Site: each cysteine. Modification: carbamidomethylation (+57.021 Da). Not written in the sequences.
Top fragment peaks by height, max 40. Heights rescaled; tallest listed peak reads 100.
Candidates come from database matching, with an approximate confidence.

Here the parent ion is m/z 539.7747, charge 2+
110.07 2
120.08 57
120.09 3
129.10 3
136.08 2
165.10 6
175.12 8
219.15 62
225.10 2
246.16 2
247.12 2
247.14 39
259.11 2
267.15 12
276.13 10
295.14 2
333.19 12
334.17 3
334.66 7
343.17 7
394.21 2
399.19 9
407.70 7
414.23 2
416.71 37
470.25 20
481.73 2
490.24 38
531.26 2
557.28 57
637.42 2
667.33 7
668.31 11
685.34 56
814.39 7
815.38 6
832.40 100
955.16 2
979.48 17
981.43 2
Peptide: VFFQSHSAR
Match confidence: near certain
Mods: none | Chemical formula: C49H71N15O13 | Bond coverage: 8 of 8 | Organism: Homo sapiens | Precursor neutral mass: 1077.535 Da | Order not shown by the fragments: none
Fragment assignments: 832.40 [y7], 219.15 [a2], 557.28 [y5], 120.08 [imm(F)], 685.34 [y6], 247.14 [b2], 490.24 [y8++], 416.71 [y7++], 470.25 [y4], 979.48 [y8], 333.19 [y3], 267.15 [int FF-CO], 668.31 [y6-NH3], 276.13 [int FQ], 175.12 [y1], 343.17 [y6++], 407.70 [y7-H2O++], 334.66 [y6-NH3++], 667.33 [y6-H2O], 814.39 [y7-H2O], 815.38 [b7-H2O], 334.17 [y6-H2O++], 394.21 [b3], 110.07 [imm(H)], 295.14 [int FF], 225.10 [int SH], 531.26 [prec-NH3++], 246.16 [y2]

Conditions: Species sampled: Homo sapiens. Method used for fragmentation: HCD.